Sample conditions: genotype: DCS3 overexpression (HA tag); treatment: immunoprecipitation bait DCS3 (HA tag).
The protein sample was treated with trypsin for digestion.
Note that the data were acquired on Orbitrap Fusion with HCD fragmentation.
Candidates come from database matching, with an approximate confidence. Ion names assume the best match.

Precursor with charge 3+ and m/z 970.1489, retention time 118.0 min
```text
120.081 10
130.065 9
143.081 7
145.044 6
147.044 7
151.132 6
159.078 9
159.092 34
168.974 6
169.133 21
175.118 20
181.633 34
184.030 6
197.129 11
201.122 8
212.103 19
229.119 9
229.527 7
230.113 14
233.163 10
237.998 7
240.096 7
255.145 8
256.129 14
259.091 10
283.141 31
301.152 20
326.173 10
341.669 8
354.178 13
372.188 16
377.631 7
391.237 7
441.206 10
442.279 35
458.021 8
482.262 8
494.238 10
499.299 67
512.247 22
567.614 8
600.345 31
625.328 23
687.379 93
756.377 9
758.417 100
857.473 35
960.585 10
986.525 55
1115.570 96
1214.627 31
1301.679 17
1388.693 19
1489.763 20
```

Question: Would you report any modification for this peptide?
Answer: No modification to report.

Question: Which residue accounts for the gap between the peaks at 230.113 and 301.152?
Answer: The residue matching the gap of 71.039 is alanine (A), residue mass 71.037.

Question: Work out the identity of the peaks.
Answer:
143.081	b2
159.078	AS internal
159.092	imm(W)
175.118	y1
201.122	LS internal
212.103	b3-18
229.119	VE internal
230.113	b3
256.129	TGP internal
259.091	EE internal
283.141	b4-18
301.152	b4
354.178	b5-18
372.188	b5
442.279	y4
499.299	y5
512.247	b7-18
600.345	y6
625.328	b8-18
687.379	y7
756.377	b9-18
758.417	y8
857.473	y9
986.525	y10
1115.570	y11
1214.627	y12
1301.679	y13
1388.693	y14
1489.763	y15

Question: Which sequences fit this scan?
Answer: AASAAGTIMTLSSWATSSVEEVASTGPGIR (firm, 99%)

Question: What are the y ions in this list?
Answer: y1, y4, y5, y6, y7, y8, y9, y10, y11, y12, y13, y14 and y15.

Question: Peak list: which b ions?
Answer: b2, b3, b4 and b5.